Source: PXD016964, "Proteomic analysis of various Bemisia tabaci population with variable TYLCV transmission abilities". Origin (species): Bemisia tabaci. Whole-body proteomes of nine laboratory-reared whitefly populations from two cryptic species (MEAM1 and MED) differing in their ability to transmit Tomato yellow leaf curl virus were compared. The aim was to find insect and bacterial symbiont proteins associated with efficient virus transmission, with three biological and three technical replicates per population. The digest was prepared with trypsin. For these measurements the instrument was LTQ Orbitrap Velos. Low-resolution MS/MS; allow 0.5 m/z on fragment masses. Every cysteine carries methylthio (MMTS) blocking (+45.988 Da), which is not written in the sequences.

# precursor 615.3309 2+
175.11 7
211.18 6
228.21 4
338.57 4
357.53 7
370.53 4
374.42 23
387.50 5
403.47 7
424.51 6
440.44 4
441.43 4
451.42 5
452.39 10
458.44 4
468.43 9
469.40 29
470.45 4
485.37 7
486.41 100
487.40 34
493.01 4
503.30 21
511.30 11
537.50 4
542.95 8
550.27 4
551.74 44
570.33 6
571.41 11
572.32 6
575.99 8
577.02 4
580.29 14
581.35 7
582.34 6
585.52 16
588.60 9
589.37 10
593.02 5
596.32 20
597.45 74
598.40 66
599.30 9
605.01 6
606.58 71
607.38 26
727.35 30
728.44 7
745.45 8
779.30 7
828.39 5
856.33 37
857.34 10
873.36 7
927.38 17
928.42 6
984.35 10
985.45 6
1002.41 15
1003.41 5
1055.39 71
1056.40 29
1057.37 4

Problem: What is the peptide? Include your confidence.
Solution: AREQLEEAKR
Conf.: very high

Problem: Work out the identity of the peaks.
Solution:
175.11 y1
211.18 b2-NH3
228.21 b2
374.42 y3
503.30 y4
570.33 a5
580.29 b5-H2O
606.58 precursor-H2O++
727.35 b6
745.45 y6
828.39 a7
856.33 b7
857.34 b7 isotope
873.36 y7
927.38 b8
928.42 b8 isotope
1002.41 y8
1003.41 y8 isotope
1055.39 b9
1056.40 b9 isotope

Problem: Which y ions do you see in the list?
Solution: y1, y3, y4, y6, y7 and y8.

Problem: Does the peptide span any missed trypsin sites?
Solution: Total missed: 2 (after R2 and K9).